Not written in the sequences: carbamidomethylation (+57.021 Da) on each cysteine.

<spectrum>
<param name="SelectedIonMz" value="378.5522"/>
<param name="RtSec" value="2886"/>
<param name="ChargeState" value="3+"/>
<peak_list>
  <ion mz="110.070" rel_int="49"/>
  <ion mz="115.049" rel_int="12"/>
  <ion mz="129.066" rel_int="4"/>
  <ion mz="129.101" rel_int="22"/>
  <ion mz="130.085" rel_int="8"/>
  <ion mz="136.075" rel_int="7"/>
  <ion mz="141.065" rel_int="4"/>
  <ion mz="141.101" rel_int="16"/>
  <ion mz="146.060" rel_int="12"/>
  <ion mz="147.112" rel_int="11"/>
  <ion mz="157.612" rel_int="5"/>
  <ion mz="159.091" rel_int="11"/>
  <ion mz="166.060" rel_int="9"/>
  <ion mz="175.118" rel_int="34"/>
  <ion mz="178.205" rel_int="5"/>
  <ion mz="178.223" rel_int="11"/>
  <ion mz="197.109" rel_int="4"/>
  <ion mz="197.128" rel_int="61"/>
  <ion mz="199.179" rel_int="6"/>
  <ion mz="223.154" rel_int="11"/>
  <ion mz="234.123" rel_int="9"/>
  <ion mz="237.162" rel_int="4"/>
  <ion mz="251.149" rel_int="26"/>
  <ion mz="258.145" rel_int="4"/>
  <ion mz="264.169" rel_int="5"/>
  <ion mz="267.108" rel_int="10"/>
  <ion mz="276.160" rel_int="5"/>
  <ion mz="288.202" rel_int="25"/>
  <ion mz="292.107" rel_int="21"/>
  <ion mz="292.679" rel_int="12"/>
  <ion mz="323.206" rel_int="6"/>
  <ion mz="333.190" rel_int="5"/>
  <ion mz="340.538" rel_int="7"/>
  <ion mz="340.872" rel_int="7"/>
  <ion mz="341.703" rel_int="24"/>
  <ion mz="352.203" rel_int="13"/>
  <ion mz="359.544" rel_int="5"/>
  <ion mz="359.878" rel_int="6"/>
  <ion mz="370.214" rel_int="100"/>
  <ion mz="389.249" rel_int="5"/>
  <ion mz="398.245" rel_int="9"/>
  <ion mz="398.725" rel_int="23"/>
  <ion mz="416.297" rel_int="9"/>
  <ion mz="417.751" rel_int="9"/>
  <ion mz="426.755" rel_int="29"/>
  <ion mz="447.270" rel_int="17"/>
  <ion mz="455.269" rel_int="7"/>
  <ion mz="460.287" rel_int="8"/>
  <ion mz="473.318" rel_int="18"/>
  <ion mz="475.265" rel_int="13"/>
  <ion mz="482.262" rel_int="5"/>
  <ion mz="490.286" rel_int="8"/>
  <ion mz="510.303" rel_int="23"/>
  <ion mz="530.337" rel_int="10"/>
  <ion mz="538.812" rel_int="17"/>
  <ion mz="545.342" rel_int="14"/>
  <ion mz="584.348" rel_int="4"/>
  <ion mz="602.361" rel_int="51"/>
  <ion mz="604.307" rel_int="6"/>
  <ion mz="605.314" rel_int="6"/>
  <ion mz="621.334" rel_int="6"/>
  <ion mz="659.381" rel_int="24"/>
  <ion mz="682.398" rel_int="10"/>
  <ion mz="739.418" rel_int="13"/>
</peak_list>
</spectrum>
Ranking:
* (-17.03)-QLLHEK(+114.04)IR, probability 99%
Calculated mass: 1132.6353 Da; Precursor mass error: -0.5 ppm; Intensity explained: 29%; Backbone bonds with an ion: 6 of 7; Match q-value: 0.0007; Protein: ATP-binding cassette sub-family E member 1 (ABCE1, P61221); Species: Homo sapiens
Peak annotations: [(110.070, "Imm-H"), (175.118, "y1"), (197.128, "a2"), (288.202, "y2"), (398.725, "y5^2+"), (447.270, "a4"), (455.269, "y6^2+"), (475.265, "b4"), (530.337, "y3"), (604.307, "b5"), (659.381, "y4")]

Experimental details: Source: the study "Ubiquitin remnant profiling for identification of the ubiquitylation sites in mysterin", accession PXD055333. The sample comes from Homo sapiens. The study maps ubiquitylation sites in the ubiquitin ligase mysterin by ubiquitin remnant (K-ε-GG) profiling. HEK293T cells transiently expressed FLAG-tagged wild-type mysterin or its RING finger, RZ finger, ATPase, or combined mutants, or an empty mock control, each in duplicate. Sample details: strain: HEK293T; material: cells; genotype: mysterin RING finger mutant (H4014N) overexpression; extract: K-ε-GG ubiquitin remnant peptide enrichment. The sample was digested using trypsin. Run on Orbitrap Fusion Lumos, fragmented with HCD.